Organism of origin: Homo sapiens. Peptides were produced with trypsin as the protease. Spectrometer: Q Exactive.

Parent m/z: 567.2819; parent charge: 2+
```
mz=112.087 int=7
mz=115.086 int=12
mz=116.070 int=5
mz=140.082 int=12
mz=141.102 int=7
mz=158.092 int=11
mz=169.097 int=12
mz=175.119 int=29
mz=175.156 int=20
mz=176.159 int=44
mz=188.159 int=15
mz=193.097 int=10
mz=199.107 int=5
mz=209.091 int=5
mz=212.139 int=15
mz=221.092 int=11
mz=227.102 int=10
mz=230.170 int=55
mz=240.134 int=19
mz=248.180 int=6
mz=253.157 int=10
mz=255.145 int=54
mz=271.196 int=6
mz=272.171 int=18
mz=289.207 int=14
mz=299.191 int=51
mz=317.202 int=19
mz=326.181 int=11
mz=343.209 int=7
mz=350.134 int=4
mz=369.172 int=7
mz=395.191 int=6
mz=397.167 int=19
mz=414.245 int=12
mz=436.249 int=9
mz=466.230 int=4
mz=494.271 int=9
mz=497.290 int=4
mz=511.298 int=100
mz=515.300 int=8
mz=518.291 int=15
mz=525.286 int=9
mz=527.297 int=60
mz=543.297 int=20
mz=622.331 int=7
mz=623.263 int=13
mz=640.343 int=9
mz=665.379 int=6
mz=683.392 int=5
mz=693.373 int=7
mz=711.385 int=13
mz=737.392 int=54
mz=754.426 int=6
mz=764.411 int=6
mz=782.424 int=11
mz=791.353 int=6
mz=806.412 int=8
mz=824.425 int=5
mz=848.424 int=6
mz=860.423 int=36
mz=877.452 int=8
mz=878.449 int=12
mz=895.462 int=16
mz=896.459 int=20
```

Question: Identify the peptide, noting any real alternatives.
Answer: (tmt)-S(ph)PEPAAPR, probability 0.99

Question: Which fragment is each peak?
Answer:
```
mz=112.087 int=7 immonium R-NH3
mz=115.086 int=12 ?
mz=116.070 int=5 ?
mz=140.082 int=12 ?
mz=141.102 int=7 ?
mz=158.092 int=11 y(1)-NH3
mz=169.097 int=12 ?
mz=175.119 int=29 y(1)
mz=175.156 int=20 ?
mz=176.159 int=44 ?
mz=188.159 int=15 ?
mz=193.097 int=10 ?
mz=199.107 int=5 ?
mz=209.091 int=5 ?
mz=212.139 int=15 ?
mz=221.092 int=11 ?
mz=227.102 int=10 ?
mz=230.170 int=55 tag ion
mz=240.134 int=19 int(PAA)
mz=248.180 int=6 ?
mz=253.157 int=10 ?
mz=255.145 int=54 y(2)-NH3
mz=271.196 int=6 ?
mz=272.171 int=18 y(2)
mz=289.207 int=14 ?
mz=299.191 int=51 ?
mz=317.202 int=19 ?
mz=326.181 int=11 y(3)-NH3
mz=343.209 int=7 y(3)
mz=350.134 int=4 ?
mz=369.172 int=7 a(1)
mz=395.191 int=6 int(PEPA)
mz=397.167 int=19 b(1)
mz=414.245 int=12 y(4)
mz=436.249 int=9 ?
mz=466.230 int=4 a(2)
mz=494.271 int=9 y(5)-NH3
mz=497.290 int=4 ?
mz=511.298 int=100 y(5)
mz=515.300 int=8 ?
mz=518.291 int=15 prec-H3PO4^2
mz=525.286 int=9 b(3)-H3PO4
mz=527.297 int=60 ?
mz=543.297 int=20 ?
mz=622.331 int=7 ?
mz=623.263 int=13 b(3)
mz=640.343 int=9 y(6)
mz=665.379 int=6 ?
mz=683.392 int=5 ?
mz=693.373 int=7 b(5)-H3PO4
mz=711.385 int=13 ?
mz=737.392 int=54 y(7)
mz=754.426 int=6 ?
mz=764.411 int=6 b(6)-H3PO4
mz=782.424 int=11 ?
mz=791.353 int=6 b(5)
mz=806.412 int=8 ?
mz=824.425 int=5 ?
mz=848.424 int=6 ?
mz=860.423 int=36 ?
mz=877.452 int=8 ?
mz=878.449 int=12 ?
mz=895.462 int=16 ?
mz=896.459 int=20 ?
```